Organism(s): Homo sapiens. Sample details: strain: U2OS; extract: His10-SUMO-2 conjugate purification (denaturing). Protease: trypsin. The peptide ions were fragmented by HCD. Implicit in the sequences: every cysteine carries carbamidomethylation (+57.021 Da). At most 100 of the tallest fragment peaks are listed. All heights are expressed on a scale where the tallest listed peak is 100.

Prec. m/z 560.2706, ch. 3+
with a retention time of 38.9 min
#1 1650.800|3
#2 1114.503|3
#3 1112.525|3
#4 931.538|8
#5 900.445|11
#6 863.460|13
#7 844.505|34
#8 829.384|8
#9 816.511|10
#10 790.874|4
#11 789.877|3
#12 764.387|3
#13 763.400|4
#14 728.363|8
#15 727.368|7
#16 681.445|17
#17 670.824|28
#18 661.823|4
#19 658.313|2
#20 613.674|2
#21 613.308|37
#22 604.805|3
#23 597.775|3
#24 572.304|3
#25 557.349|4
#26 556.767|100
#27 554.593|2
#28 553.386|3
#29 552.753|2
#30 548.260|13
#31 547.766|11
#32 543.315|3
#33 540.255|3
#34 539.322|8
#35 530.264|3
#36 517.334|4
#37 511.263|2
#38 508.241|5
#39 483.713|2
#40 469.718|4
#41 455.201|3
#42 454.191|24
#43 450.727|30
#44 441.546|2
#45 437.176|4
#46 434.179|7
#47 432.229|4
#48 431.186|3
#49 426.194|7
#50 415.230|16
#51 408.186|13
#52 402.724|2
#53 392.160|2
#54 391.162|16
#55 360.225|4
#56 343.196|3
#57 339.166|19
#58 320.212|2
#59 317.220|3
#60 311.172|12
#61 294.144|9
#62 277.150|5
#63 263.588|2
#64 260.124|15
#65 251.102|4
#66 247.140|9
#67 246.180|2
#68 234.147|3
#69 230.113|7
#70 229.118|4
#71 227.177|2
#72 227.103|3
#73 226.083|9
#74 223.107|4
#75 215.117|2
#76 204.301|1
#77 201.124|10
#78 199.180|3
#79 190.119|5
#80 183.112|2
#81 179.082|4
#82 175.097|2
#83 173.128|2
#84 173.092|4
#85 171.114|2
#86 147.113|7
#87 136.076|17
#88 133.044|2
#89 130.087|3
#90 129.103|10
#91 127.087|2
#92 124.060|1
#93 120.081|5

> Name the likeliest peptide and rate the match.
{"(-17.03)-QNLDLPDHSRNCVK": 0.99}

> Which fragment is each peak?
147.113 y1 +K | 246.180 y2 +V | 900.445 y7 | 450.727 y7 2+ | 508.241 y8 2+ +D | 1112.525 y9 +P | 556.767 y9 2+ | 613.308 y10 2+ +L | 670.824 y11 2+ +D | 727.368 y12 2+ +L | 226.083 b2 +(-17.03)-QN | 339.166 b3 +L | 454.191 b4 +D | 129.103 y1-H2O | 130.087 y1-NH3 | 547.766 y9-H2O 2+ | 548.260 y9-NH3 2+ | 661.823 y11-H2O 2+ | 311.172 a3 | 554.593 precursor-NH3 3+ | 201.124 int LD-CO | 229.118 int LD | 437.176 int PDHS | 133.044 immonium C(cam)

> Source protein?
Zinc finger protein 37 homolog (ZFP37, Q9Y6Q3), residues 186 to 199.